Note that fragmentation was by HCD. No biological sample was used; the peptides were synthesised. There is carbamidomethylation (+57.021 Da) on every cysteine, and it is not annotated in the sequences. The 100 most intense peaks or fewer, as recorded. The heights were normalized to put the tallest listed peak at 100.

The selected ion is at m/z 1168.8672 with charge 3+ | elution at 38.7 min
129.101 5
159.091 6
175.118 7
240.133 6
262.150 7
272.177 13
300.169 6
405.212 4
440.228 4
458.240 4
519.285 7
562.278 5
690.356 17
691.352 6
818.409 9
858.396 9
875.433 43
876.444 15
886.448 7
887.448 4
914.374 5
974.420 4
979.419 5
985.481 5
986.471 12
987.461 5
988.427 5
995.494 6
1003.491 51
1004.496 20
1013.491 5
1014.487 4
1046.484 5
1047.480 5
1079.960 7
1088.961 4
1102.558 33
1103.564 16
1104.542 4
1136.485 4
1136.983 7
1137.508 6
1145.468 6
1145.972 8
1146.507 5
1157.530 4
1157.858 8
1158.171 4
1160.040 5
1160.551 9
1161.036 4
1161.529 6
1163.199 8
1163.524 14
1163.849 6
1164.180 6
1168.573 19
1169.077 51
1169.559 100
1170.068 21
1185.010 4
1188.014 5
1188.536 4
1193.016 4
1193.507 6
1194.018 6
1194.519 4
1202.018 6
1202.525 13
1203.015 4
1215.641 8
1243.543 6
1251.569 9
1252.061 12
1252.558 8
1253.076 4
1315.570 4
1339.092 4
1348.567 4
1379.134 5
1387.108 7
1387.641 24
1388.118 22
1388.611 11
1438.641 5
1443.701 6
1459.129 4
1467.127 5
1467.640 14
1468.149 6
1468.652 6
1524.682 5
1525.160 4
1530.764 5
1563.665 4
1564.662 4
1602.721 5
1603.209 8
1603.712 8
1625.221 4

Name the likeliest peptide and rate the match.
EKFTIQEHFYDDCNFSNNLVQGQGNGSLSR
ID confidence: near certain

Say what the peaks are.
{"1003.49": "y10", "875.43": "y9", "1102.56": "y11", "1004.50": "y10+i", "690.36": "y7", "1103.56": "y11+i", "876.44": "y9+i", "1163.52": "precursor-NH3(3+)+i", "1202.53": "b19(2+)+i", "986.47": "y10-NH3", "1252.06": "b20(2+)+i", "858.40": "y9-NH3", "1160.55": "b9", "1251.57": "b20(2+)", "818.41": "y8", "1215.64": "y12", "1145.97": "b18(2+)+i", "1252.56": "b20(2+)+2i", "1163.20": "precursor-NH3(3+)", "175.12": "y1", "1136.98": "b18-NH3(2+)", "262.15": "y2", "1079.96": "b17-NH3(2+)", "519.29": "y5", "1145.47": "b18(2+)", "1202.02": "b19(2+)", "1163.85": "precursor-NH3(3+)+2i", "240.13": "b2-H2O", "995.49": "b8-H2O", "1164.18": "precursor-NH3(3+)+3i", "1443.70": "y14", "1013.49": "b8", "1530.76": "y15", "979.42": "b15-NH3(2+)", "1438.64": "b11", "985.48": "y10-H2O", "914.37": "b14(2+)", "1014.49": "b8+i", "405.21": "b3", "1136.49": "b18-H2O(2+)", "1193.02": "b19-H2O(2+)", "1315.57": "b21(2+)"}
Probably mixed in: WISALCPSSPQEDKEVISEGEDCPQVQCVR, charge 3, m/z 1168.53; its peaks: b2 300.17, b4 458.24, y4 562.28, y7 886.45, y8 1046.48